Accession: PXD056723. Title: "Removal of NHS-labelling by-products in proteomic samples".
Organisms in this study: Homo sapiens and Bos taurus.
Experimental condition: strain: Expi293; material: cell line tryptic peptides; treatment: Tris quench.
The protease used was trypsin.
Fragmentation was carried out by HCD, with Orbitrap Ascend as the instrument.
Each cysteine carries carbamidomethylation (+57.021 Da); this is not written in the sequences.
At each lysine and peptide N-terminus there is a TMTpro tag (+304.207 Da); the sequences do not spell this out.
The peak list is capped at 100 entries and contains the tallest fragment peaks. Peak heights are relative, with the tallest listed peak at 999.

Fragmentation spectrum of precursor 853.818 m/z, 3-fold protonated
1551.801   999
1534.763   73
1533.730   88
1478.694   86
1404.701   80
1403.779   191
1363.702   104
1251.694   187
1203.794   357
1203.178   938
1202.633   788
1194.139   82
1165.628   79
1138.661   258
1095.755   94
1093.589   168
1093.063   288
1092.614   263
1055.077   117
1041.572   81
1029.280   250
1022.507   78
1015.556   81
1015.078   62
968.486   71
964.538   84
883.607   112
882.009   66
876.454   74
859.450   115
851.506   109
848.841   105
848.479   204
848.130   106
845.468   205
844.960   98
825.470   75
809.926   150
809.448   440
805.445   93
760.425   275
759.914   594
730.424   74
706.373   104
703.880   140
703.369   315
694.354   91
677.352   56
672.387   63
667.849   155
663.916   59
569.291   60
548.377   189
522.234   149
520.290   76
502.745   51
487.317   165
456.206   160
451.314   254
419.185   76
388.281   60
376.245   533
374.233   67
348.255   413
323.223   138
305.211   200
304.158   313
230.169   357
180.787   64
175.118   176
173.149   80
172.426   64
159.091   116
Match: APGAEEYAQQDVLKK
Reliability: 98%
Mods: only the fixed ones | Elemental formula: C96[13C]21H190N22[15N]6O34 | Theoretical neutral mass: 2558.4526 Da | Intensity explained: 19% | From protein: 2',3'-cyclic-nucleotide 3'-phosphodiesterase (CNP, P09543) | Precursor neutral mass: 2558.432 Da | Order not shown by the fragments: P2-G3, A4-E6, A8-D11, V12-L13
Identified fragments: 305.211 whole tag; 348.255 a1; 376.245 b1; 451.314 y1; 548.377 y4++; 848.130 precursor-NH3+++; 859.450 b6; 883.607 y2; 1015.556 y12++; 1022.507 b7; 1055.077 b14++; 1092.614 y14++; 1095.755 y4